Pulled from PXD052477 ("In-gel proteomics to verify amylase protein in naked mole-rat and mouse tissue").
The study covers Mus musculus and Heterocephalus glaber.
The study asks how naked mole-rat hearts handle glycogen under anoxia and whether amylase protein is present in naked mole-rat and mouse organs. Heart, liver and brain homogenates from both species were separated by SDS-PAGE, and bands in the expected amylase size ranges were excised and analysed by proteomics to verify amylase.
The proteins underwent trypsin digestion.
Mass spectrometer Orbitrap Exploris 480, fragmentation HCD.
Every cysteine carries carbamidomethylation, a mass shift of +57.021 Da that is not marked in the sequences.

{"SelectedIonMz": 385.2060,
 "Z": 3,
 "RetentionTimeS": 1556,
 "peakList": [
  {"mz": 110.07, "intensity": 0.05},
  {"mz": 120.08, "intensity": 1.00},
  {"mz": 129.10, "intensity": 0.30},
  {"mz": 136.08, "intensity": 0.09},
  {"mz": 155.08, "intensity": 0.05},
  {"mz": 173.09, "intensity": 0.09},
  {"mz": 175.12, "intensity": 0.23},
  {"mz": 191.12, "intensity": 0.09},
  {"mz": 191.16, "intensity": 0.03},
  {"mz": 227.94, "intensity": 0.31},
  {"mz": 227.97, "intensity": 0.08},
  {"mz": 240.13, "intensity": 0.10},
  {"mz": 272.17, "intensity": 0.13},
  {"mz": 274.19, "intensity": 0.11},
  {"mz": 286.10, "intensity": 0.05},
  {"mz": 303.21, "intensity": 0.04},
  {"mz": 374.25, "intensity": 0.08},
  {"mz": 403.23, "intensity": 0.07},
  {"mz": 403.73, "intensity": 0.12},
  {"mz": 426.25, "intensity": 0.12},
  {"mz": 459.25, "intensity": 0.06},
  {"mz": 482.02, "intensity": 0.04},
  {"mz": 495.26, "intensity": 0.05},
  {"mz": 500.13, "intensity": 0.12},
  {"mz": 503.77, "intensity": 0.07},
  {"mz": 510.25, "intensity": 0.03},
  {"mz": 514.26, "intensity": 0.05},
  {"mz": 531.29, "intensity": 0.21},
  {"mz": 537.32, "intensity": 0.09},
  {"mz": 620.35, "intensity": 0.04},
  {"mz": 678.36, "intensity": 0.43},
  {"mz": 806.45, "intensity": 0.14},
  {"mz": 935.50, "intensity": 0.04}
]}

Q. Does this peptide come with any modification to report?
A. No, nothing to report.

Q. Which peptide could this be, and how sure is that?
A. FAEKFQEVR
Probability correct: 99%

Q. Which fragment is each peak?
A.
175.12: y1
274.19: y2
403.23: y3
531.29: y4
678.36: y5
806.45: y6
403.73: y6++
935.50: y7
503.77: y8++
514.26: y4-NH3
459.25: y7-H2O++
495.26: y8-NH3++
191.12: a2
120.08: Imm-F

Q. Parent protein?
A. Homer protein homolog 2 (Homer2, Q9QWW1, Mus musculus), residues 99 to 107.